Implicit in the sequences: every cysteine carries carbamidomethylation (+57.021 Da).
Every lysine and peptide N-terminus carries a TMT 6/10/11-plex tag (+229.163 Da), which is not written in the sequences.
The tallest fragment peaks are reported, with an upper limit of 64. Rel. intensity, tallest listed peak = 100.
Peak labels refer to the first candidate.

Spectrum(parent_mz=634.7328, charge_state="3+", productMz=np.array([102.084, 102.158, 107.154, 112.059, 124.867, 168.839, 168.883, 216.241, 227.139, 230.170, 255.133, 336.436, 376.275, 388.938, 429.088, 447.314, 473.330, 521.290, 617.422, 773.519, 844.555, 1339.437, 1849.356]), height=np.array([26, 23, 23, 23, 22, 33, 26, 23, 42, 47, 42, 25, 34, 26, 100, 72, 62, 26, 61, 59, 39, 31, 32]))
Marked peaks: 376.275 = y1 +K, 447.314 = y2 +A, 617.422 = y4 +GI, 773.519 = b5, 844.555 = b6 +A, 230.170 = whole tag
Suggested sequence: ILFLGAGEAALGIAK
Certainty: highly likely, 90%
PTMs: only the fixed ones
Theoretical neutral mass: 1901.1756 Da
Intensity explained: 35%
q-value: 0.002
Protein match: Malic enzyme (Me2, A0A0G2K502)
Neutral mass: 1901.177 Da

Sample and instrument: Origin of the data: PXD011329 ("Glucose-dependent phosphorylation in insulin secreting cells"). The sample comes from Rattus norvegicus. Proteins were subjected to digestion with trypsin. Mass spectrometer used: LTQ Orbitrap Elite.